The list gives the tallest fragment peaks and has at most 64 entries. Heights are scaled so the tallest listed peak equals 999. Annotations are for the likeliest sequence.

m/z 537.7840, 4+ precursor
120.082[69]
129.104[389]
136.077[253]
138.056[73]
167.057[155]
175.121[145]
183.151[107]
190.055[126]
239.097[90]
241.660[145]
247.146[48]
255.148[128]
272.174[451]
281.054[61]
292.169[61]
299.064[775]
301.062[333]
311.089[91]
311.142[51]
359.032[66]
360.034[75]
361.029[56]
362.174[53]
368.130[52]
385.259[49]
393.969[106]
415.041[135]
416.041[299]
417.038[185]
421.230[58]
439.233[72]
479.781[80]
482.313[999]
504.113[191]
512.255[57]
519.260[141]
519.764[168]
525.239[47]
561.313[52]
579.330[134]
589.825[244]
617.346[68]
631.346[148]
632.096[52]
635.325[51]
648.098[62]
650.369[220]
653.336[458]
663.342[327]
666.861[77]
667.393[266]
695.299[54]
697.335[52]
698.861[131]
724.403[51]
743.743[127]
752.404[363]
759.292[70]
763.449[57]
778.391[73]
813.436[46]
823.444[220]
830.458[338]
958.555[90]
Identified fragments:
- y4, 482.31
- b5, 653.34
- y2, 272.17
- b6, 752.40
- y7, 830.46
- y11²⁺, 663.34
- y6, 667.39
- Y immonium, 136.08
- y10²⁺, 589.83
- b7, 823.44
- y6-NH3, 650.37
- y11-CH4SO²⁺, 631.35
- y4²⁺, 241.66
- y1, 175.12
- y12²⁺, 698.86
- y2-NH3, 255.15
- y8, 958.56
- y8²⁺, 479.78
- y12-CH4SO²⁺, 666.86
- b3, 439.23
- F immonium, 120.08
- b2, 292.17
- b3-H2O, 421.23
- internal GYKY, 512.26
- internal FVD, 362.17
- y9²⁺, 561.31
- internal M[Oxidation]GY, 368.13
- internal YF, 311.14
- b5-H2O, 635.33
- y3, 385.26
- internal FV, 247.15
- internal YFVD, 525.24
- y7-NH3, 813.44
Proposed peptides:
#1 KYFVDVAM[Oxidation]GYKYGQPIPR [high, 99%]
Mods: oxidation on M8 | Elemental formula: C101H150N24O26S | Calculated mass: 2147.0874 Da | Mass error: +9.1 ppm | Intensity explained: 57% | Backbone bonds with an ion: 14 of 17 | Taxon: Homo sapiens | Order not shown by the fragments: K1-Y2, V4-D5, G13-Q14

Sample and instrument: This one is from Homo sapiens. Proteolysis: trypsin. Fragmentation type: HCD.